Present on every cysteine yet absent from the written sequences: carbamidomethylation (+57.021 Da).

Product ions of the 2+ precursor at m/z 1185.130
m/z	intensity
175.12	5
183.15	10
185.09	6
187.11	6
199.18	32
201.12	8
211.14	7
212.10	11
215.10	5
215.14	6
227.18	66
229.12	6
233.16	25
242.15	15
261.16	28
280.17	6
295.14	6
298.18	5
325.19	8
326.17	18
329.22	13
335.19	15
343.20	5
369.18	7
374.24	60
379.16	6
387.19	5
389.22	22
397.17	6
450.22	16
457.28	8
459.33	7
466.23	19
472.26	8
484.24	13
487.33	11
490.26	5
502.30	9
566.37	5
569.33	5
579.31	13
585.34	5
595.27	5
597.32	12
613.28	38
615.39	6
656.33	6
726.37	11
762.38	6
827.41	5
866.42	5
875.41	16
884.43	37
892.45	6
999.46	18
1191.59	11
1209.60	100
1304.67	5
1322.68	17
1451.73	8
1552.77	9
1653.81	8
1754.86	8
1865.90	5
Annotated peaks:
335.19: y3+
450.22: y4+
613.28: y5+
726.37: y6+
827.41: y7+
884.43: y8+
999.46: y9+
1209.60: y11+
1322.68: y12+
1451.73: y13+
1552.77: y14+
1653.81: y15+
1754.86: y16+
227.18: b2+
374.24: b3+
487.33: b4+
615.39: b5+
595.27: y5-H2O+
866.42: y8-H2O+
1191.59: y11-H2O+
1304.67: y12-H2O+
1865.90: y17-NH3+
199.18: a2+
459.33: a4+
183.15: internal IP-CO
201.12: internal ID-CO
211.14: internal IP
215.14: internal TI
229.12: internal ID
233.16: internal IF-CO
242.15: internal LQ
261.16: internal IF
325.19: internal LQT-H2O
326.17: internal PID
343.20: internal LQT
387.19: internal IDGT
389.22: internal FLQ
484.24: internal PIDGT
490.26: internal FLQT
502.30: internal IFLQ
597.32: internal PIDGTI
Potential peptides: {"IIFLQTTTEIPIDGTIYDTSK": "secure"}
Mods: none
Calculated monoisotopic mass: 2368.2414 Da
Intensity explained: 80%
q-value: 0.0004
Taxon: Plasmodium falciparum

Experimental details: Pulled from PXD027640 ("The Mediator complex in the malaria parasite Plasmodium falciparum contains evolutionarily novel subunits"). In terms of species, the sample is from Plasmodium falciparum 3D7. The study asks whether Plasmodium falciparum has a Mediator complex. It identifies interaction partners of the conserved Mediator subunit PfMed31 by co-immunoprecipitation of HA-tagged PfMed31 from parasites, followed by mass spectrometry. Only one pull-down run is deposited. Enzyme used for proteolysis: trypsin. MS instrument: Q Exactive.